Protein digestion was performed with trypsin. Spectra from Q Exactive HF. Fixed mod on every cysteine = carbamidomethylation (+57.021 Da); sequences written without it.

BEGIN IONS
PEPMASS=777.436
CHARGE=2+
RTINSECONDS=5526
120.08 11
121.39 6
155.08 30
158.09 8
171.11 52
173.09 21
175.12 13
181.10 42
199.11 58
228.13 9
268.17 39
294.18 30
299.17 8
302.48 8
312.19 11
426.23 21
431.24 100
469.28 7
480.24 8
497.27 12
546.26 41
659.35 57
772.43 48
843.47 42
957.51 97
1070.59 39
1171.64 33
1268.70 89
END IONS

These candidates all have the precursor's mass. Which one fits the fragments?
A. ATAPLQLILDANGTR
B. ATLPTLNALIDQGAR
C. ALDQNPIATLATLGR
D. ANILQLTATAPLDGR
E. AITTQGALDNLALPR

Best fit: B
Looking at matched b and y ions, we get 2 for A, 11 for B, 1 for C, 2 for D and 2 for E.

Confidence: 99%
Matched peaks: 175.12 [y1], 431.24 [y4], 546.26 [y5], 659.35 [y6], 772.43 [y7], 843.47 [y8], 957.51 [y9], 1070.59 [y10], 1171.64 [y11], 1268.70 [y12], 173.09 [b2], 158.09 [y1-NH3], 155.08 [b2-H2O], 268.17 [b3-H2O], 171.11 [int. PT-CO], 181.10 [int. PT-H2O], 199.11 [int. PT], 228.13 [int. LN], 294.18 [int. TLP-H2O], 299.17 [int. LNA], 312.19 [int. TLP], 426.23 [int. PTLN], 497.27 [int. PTLNA]